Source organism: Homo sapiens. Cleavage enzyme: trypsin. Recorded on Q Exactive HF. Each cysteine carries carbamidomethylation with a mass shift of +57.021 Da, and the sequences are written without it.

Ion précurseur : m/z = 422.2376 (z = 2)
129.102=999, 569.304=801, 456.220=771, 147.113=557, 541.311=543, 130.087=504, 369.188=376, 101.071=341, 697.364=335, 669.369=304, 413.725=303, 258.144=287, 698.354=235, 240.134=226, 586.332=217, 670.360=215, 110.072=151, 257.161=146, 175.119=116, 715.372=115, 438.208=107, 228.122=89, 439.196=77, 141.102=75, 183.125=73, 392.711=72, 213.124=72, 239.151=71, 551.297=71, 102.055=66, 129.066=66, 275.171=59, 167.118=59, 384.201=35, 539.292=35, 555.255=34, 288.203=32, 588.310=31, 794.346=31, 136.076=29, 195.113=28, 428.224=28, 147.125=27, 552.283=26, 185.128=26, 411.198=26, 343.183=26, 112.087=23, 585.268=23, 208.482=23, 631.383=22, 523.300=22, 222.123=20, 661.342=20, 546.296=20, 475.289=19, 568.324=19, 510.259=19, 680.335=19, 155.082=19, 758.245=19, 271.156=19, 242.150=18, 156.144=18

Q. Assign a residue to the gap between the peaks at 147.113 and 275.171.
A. The gap is 128.058, which matches glutamine (Q), residue mass 128.059.

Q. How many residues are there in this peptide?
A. 7 residues.

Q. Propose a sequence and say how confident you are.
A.
  [+26.0157]-RADSLQK, probability 90%

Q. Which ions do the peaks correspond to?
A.
* 101.071 = immonium Q
* 112.087 = immonium R-NH3
* 129.102 = y1-H2O
* 130.087 = y1-NH3
* 147.113 = y1
* 183.125 = b1
* 242.150 = int LQ
* 257.161 = y2-H2O
* 258.144 = y2-NH3
* 275.171 = y2
* 369.188 = b3
* 413.725 = prec-NH3++
* 428.224 = a4
* 438.208 = b4-H2O
* 439.196 = b4-NH3
* 456.220 = b4
* 475.289 = y4
* 541.311 = a5
* 551.297 = b5-H2O
* 552.283 = b5-NH3
* 569.304 = b5
* 669.369 = a6
* 680.335 = b6-NH3
* 697.364 = b6

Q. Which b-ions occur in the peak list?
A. b1, b3, b4, b5 and b6.

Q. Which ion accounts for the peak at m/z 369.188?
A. For m/z 369.188, the assignment is b3: the first 3 residues (RAD), charge 1+.